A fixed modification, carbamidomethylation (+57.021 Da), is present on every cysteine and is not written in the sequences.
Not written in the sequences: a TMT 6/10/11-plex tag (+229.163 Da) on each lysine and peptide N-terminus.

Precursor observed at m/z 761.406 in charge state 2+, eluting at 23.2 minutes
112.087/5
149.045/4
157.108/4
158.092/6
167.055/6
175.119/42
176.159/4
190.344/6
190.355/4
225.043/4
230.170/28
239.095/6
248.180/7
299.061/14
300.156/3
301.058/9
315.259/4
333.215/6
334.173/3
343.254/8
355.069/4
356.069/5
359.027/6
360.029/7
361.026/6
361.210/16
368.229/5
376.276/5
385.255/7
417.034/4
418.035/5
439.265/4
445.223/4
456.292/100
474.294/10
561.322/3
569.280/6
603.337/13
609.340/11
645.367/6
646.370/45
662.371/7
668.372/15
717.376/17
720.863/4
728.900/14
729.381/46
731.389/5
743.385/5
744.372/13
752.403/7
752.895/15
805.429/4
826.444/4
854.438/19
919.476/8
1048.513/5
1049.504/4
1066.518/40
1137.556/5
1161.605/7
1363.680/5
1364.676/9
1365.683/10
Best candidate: MLENHPDAPLR
Estimated confidence: 99%
Modified residues: only the fixed ones
Molecular formula: C63[13C]4H109N18[15N]O19S
Calculated monoisotopic mass: 1520.7972 Da
Bond coverage: 8 of 10
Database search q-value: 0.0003
Protein: Glycosyltransferase (DQK91_08370, A0A6P1ZIT0)
Location: 240-250
Observed mass: 1520.797 Da
Identified fragments:
- y4, 456.292
- y1, 175.119
- b7, 1066.518
- cleaved tag, 230.170
- b5, 854.438
- b4, 717.376
- b1, 361.210
- y6, 668.372
- prec-NH3++, 752.895
- b3, 603.337
- b2, 474.294
- y8, 919.476
- y3, 385.255
- prec-H2O++, 752.403
- y10, 1161.605
- y1-NH3, 158.092
- b8++, 569.280
- a1, 333.215
- y9, 1048.513
- b8, 1137.556
- R-NH3 immonium, 112.087
- y3-NH3, 368.229
- a5, 826.444
- y4-NH3, 439.265
- y7, 805.429
- y1-H2O, 157.108

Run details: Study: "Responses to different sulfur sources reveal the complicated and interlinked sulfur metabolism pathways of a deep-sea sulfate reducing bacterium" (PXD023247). The sample was taken from Oceanidesulfovibrio marinus. Recorded for this sample: run type: fraction series; strain: CS1; material: cells. enzyme=trypsin. Precursors were fragmented using HCD; instrument: Q Exactive Plus.